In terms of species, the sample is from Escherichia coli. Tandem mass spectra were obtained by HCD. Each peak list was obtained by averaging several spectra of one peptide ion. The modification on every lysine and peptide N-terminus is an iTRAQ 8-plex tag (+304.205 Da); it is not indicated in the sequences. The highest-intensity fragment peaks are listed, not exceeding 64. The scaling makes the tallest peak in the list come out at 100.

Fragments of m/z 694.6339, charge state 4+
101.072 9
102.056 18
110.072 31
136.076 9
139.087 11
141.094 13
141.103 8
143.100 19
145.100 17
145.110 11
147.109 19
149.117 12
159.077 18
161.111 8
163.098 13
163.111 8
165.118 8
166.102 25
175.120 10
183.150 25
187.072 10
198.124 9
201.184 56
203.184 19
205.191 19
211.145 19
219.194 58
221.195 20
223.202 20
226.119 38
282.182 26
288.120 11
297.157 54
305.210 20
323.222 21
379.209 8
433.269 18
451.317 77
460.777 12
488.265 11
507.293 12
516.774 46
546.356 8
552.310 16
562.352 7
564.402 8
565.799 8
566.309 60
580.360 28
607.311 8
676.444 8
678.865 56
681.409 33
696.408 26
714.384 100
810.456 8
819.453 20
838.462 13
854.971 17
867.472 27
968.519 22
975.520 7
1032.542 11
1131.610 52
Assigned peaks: 101.072 (imm Q); 102.056 (imm E); 110.072 (imm H); 136.076 (imm Y); 159.077 (internal TG); 183.150 (internal PL-CO); 187.072 (internal GE); 198.124 (internal PQ-CO); 211.145 (internal PL); 226.119 (internal PQ); 282.182 (internal APL); 288.120 (internal TGE); 297.157 (internal PQA); 305.210 (intact tag); 433.269 (b1); 451.317 (y1); 488.265 (b5^2+); 507.293 (internal PQAPL); 516.774 (b6^2+); 546.356 (b2); 562.352 (y2-H2O); 566.309 (b7^2+); 580.360 (y2); 678.865 (b9^2+); 681.409 (y3); 714.384 (b10^2+); 810.456 (y4); 819.453 (b12^2+); 838.462 (b4); 854.971 (b13^2+); 867.472 (y5); 968.519 (y6); 975.520 (b5); 1032.542 (b6); 1131.610 (b7)
Ranked matches:
1. QIYEHGVPQAPLAVTGETEK (prob. 99%)
Modifications: only the fixed ones; Elemental formula: C110[13C]14H199N31[15N]2O38; Calculated mass: 2774.5064 Da; Bonds covered: 16 of 19; Protein's organism: Escherichia coli